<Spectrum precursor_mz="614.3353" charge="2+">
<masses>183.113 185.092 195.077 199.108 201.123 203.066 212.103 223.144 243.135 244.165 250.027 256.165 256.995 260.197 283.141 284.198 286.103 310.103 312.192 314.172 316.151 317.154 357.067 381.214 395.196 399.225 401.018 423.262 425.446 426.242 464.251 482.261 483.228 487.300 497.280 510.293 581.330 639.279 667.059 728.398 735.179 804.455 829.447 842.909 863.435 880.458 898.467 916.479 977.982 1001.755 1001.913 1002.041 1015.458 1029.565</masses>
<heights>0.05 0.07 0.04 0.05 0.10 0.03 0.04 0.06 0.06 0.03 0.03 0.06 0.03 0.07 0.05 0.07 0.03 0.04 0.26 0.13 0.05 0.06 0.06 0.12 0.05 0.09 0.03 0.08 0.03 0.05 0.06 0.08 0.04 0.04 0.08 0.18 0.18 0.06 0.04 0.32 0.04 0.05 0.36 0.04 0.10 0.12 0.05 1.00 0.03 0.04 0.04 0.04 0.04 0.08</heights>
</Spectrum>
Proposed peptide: (+27.99)-GLLSTFASYLK
Match confidence: strong, 85%
Intensity explained: 63%
Bond coverage: 8 of 10
Order not shown by the fragments: G1-L2, L10-K11
Annotated peaks:
183.113 LS-H2O internal
199.108 b2
201.123 LS internal
260.197 y2
284.198 a3
312.192 b3
381.214 b4-H2O
399.225 b4
423.262 y3
482.261 b5-H2O
510.293 y4
581.330 y5
728.398 y6
829.447 y7
898.467 y8-H2O
916.479 y8
1029.565 y9

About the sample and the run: Sample species: Saccharomyces cerevisiae. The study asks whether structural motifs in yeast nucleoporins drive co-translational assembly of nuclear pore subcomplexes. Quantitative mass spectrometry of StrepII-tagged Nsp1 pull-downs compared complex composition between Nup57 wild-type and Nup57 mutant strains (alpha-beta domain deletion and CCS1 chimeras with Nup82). Digestion enzyme: trypsin. Data acquired on Orbitrap Fusion Lumos. Peaks come from MaxQuant's processed lists, in which most multiply charged fragments are given as 1+.